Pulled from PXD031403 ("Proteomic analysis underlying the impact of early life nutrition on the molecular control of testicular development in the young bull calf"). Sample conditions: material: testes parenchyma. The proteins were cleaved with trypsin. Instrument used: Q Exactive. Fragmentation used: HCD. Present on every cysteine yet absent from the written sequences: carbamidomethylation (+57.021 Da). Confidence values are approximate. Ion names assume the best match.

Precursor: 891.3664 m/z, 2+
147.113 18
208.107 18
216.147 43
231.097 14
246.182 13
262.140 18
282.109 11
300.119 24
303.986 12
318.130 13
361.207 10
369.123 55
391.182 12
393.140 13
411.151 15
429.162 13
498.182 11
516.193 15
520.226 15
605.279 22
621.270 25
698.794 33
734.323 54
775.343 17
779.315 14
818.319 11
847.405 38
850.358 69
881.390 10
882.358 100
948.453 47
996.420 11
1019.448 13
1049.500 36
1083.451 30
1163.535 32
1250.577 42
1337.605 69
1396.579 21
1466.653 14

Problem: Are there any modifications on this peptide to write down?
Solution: Yes. To be listed: oxidation on M9.

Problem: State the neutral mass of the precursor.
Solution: Computed: 1780.718 Da. Method: (m/z − 1.00728) × 2.

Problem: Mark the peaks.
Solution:
147.113 → y1
262.140 → y2
391.182 → y3
520.226 → y4
621.270 → y5
881.390 → y7
996.420 → y8
1083.451 → y9
1396.579 → y12
698.794 → y12^2
1019.448 → y9-CH4SO
208.107 → b2-H2O
369.123 → b3-NH3
882.358 → parent-H2O^2
516.193 → internal PSESD

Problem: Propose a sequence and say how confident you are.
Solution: QPCPSESDM[+15.9949]ITEEDK - secure

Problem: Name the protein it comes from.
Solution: PC4 and SFRS1-interacting protein (PSIP1, Q8MJG1), residues 202 to 216.

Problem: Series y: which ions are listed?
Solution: y1, y2, y3, y4, y5, y7, y8, y9 and y12.

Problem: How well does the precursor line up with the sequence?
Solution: +2.9 ppm, based on a calculated m/z of 891.3638.